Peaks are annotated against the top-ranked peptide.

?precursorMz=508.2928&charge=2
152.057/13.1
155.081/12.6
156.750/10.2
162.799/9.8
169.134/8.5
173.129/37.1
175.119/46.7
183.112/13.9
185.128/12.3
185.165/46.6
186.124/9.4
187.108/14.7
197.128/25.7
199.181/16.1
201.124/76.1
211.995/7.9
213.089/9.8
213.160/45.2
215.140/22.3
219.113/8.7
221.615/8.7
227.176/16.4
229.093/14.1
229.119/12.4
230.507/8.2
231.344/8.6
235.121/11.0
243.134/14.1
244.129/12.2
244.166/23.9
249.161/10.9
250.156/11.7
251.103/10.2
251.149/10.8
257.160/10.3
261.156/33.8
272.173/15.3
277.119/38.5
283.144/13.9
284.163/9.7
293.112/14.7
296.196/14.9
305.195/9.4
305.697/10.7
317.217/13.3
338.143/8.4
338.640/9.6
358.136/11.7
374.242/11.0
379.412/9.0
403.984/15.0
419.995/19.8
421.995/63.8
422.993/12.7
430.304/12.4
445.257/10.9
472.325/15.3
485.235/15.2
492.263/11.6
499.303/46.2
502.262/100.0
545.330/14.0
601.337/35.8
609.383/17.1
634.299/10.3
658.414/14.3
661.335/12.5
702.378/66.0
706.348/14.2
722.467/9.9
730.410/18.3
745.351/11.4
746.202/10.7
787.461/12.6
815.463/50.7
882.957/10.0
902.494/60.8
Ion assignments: 175.12 = y1 | 502.26 = y4 | 601.34 = y5 | 702.38 = y6 | 815.46 = y7 | 902.49 = y8 | 201.12 = b2 | 485.24 = y4-17 | 183.11 = b2-18 | 296.20 = b3-18 | 173.13 = a2
Assignment: ISLTVPTER
Posterior probability: 0.99
Runners-up: none found
Monoisotopic mass: 1014.5710 Da
Bond coverage: 6 of 8
Source protein: LL-diaminopimelate aminotransferase (dapL, O66630)
Protein's organism: Aquifex aeolicus
Precursor neutral mass: 1014.571 Da
Residues whose order the peaks leave open: P6-E8

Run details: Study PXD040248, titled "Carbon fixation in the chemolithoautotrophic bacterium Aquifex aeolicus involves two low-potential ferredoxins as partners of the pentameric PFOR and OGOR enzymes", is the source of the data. Taxon: Aquifex aeolicus. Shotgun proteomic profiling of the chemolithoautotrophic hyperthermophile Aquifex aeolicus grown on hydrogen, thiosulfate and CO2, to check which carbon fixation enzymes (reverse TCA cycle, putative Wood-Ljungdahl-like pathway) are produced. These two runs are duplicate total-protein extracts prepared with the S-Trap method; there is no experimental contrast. The sample: strain: VF5; material: cells; medium: SME mineral medium with thiosulfate under H2/CO2; time: late exponential phase; extract: total protein extract (5% SDS), S-Trap digestion. The proteins underwent trypsin digestion. Spectra were acquired by HCD fragmentation; the instrument was Q Exactive.